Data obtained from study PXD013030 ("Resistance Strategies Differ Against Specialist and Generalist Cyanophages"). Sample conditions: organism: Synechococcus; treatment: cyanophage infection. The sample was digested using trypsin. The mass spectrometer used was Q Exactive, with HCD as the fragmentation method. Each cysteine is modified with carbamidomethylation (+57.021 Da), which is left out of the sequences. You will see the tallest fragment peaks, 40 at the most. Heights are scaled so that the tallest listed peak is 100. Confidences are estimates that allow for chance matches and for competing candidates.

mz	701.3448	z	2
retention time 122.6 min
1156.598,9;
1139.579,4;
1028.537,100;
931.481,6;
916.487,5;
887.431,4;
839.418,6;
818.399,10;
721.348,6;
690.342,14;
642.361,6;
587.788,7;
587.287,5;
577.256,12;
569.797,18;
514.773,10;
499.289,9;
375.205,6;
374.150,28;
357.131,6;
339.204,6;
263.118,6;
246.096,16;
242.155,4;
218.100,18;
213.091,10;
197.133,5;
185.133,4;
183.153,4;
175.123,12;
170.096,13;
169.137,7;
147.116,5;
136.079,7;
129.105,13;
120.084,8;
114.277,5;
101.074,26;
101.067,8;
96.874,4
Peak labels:
| m/z | ion |
|---|---|
| 577.256 | y5 |
| 690.342 | y6 |
| 818.399 | y7 |
| 931.481 | y8 |
| 1028.537 | y9 |
| 514.773 | y9²⁺ |
| 1156.598 | y10 |
| 374.150 | b3 |
| 1139.579 | y10-NH3 |
| 569.797 | y10-H2O²⁺ |
| 339.204 | internal QPL |
Proposed peptides:
- NMQPLQLSDAER [99%]
Modified residues: none
Calculated monoisotopic mass: 1400.6718 Da
Cleavages seen: 6 of 11
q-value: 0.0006
Neutral mass: 1400.675 Da
Order not shown by the fragments: N1-M2, S8-R12